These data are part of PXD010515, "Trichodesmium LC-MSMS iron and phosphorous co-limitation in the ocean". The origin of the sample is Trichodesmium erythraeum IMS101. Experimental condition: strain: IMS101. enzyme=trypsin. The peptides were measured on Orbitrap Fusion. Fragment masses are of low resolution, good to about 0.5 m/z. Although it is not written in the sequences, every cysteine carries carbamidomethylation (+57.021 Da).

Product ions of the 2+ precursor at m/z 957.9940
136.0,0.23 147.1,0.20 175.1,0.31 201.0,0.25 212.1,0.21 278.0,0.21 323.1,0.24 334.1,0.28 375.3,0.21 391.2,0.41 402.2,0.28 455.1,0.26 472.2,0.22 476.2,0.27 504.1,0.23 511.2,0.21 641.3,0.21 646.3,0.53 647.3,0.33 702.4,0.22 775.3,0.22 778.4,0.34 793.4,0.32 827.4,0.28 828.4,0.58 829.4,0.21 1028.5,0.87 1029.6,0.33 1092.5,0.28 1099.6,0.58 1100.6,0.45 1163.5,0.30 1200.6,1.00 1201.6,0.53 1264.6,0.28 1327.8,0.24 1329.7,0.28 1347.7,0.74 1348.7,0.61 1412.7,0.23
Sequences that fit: {"GIYGLFTAAEVM(ox)PQFVR": 0.99}
PTMs: oxidation on M12; Calculated monoisotopic mass: 1913.9710 Da; Precursor mass error: +1.3 ppm; From protein: (S)-8-amino-7-oxononanoate synthase BioU (bioU, Q111Q1); Location: 321-337; Taxon: Trichodesmium erythraeum; Neutral mass: 1913.973 Da
Annotation:
imm Y 136.0
y1 175.1
b3 334.1
b4 391.2
a5 476.2
b5 504.1
y8++ 511.2
y5 646.3
y6-H2O 775.3
y6 793.4
y9 1092.5
y10 1163.5
y11 1264.6